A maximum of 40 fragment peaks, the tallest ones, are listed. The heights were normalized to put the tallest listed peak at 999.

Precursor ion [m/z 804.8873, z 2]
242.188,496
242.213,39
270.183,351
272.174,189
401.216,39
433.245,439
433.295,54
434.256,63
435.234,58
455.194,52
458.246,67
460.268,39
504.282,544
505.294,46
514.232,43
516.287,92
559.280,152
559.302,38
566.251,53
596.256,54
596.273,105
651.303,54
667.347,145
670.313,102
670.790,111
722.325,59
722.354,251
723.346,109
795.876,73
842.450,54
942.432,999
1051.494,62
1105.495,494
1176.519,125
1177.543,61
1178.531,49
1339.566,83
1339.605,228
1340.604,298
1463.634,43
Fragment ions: 272.174 y2, 401.216 y3, 559.280 y5, 722.354 y6, 942.432 y8, 1105.495 y9, 1176.519 y10, 1339.605 y11, 670.313 y11++, 270.183 b2, 433.245 b3, 504.282 b4, 667.347 b5, 242.188 a2, 795.876 prec-H2O++, 455.194 internal YAYG, 1340.604 y11 M+1
Sequence: (+57.02)-VLYAYGYYTGEPR
Estimated probability: 75%
Also possible: something unlisted (25%)
Observed mass: 1607.760 Da

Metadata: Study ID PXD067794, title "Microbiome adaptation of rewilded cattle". Species: Bos taurus. Experimental condition: material: feces; setting: rewilded free-ranging herd, forest and coastal foraging; extract: microbial cell protein, in-gel tryptic digest. For digestion, trypsin was used. Instrument = timsTOF Pro.